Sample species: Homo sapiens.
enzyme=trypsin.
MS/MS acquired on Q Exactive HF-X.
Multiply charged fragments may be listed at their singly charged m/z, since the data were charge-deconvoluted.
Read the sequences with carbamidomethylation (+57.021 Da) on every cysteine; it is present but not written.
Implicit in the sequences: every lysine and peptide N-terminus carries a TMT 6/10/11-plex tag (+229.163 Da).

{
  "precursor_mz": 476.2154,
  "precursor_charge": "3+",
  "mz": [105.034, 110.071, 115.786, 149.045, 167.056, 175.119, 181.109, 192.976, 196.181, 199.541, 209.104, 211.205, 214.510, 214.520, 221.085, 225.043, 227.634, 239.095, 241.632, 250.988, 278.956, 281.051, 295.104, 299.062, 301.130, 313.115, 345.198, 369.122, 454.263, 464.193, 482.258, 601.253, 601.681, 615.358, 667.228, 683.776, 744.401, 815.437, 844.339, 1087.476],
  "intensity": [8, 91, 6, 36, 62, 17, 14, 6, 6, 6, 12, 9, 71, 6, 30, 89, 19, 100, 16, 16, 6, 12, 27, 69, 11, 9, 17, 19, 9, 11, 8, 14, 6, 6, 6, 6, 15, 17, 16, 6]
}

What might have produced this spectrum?
DHTGGEHCER, probability 99%

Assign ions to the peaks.
175.119 = y1; 464.193 = y3; 601.253 = y4; 301.130 = y4^2; 844.339 = y7; 345.198 = b1; 482.258 = b2; 241.632 = b2^2; 454.263 = a2; 110.071 = imm. H

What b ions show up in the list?
b1 and b2.

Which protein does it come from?
Laminin subunit beta-2 (LAMB2, P55268), residues 898 to 907.